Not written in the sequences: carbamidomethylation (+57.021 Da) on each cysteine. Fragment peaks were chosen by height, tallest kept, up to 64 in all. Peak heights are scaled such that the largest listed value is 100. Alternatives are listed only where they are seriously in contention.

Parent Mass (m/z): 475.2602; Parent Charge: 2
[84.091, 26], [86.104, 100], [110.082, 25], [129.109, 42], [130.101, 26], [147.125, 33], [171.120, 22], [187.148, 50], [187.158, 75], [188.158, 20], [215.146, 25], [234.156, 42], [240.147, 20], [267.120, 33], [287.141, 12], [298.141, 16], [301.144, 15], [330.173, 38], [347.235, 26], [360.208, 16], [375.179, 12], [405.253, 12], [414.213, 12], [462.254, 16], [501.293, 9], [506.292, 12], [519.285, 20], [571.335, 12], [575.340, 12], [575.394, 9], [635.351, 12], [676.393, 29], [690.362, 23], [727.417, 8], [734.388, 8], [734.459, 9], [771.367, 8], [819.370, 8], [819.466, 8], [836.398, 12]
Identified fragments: y3 +LSK = 347.235; y4 +D = 462.254; y5 +L = 575.340; y6 +T = 676.393
Leading candidate: LCTLDLSK (prob. 90%)
Chemical formula: C40H72N10O14S; Intensity explained: 9%; Bond coverage: 4 of 7; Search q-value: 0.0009; Precursor neutral mass: 948.506 Da; Residues the ladder does not order: L1-C2, L6-K8

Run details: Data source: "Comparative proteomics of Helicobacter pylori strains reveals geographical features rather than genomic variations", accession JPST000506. The proteins underwent trypsin digestion.